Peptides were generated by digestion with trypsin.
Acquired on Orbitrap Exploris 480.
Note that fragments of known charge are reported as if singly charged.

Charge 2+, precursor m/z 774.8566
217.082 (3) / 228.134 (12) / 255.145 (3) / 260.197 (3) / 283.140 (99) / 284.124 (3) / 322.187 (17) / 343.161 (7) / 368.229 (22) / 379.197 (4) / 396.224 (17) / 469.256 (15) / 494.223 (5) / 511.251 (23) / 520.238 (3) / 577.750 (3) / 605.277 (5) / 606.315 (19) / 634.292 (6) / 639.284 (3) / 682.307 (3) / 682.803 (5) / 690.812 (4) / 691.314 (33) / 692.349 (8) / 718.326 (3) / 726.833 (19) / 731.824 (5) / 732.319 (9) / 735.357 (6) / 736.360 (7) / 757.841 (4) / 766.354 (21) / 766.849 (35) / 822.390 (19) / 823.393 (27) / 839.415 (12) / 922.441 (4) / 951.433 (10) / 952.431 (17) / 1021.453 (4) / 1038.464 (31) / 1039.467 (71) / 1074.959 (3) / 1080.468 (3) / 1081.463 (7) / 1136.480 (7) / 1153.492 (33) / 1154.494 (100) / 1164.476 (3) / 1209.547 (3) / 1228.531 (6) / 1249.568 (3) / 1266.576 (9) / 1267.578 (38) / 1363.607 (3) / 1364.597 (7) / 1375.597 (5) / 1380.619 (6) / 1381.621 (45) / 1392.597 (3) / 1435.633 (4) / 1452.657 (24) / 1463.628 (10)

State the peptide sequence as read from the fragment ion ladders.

Converting the precursor at m/z 774.8566 (2+) to neutral mass gives 1547.699 Da.

Take water plus a proton (19.018) as the start and read the y series from the C-terminus:
y2 322.187: +303.169 = a gap that could be F + R
y3 469.256: +147.069 = F
y4 606.315: +137.059 = H
y5 735.357: +129.042 = E
y6 822.390: +87.033 = S
y7 951.433: +129.043 = E
y8 1038.464: +87.031 = S
y9 1153.492: +115.028 = D
y10 1266.576: +113.084 = L/I
y11 1380.619: +114.043 = N
Beyond the last y ion, up to the whole peptide (MH+): 168.09 = a gap that could be A + P

b series, N-terminal residue first, counted from a proton (1.007):
b? 283.140: +282.133 = an unresolved gap
b? 396.224: +113.084 = L/I
b? 511.251: +115.027 = D
b? 1080.468: +569.217 = an unresolved gap
Beyond the last b ion, up to the whole peptide (MH+, less water): 450.23 = an unresolved gap

These singly charged ions give only part of the sequence: [gap 168.09]NLDSESEHF[gap 303.169]. L is written for L/I.

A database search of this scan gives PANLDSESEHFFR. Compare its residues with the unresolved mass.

PA accounts for the 168.09 gap (calc. 168.090).
FR accounts for the 303.169 gap (calc. 303.170).
Peptide mass: 1547.700 Da (calculated).

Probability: 0.99
Peak assignments:
a3	255.15
b3	283.14
y2	322.19
int NLD	343.16
a4	368.23
b4-NH3	379.20
b4	396.22
y3	469.26
b5-NH3	494.22
b5	511.25
y4	606.32
y11^2	690.81
y5-NH3	718.33
y5	735.36
y6	822.39
y7	951.43
y8	1038.46
b10	1080.47
y9	1153.49
y10	1266.58
y11	1380.62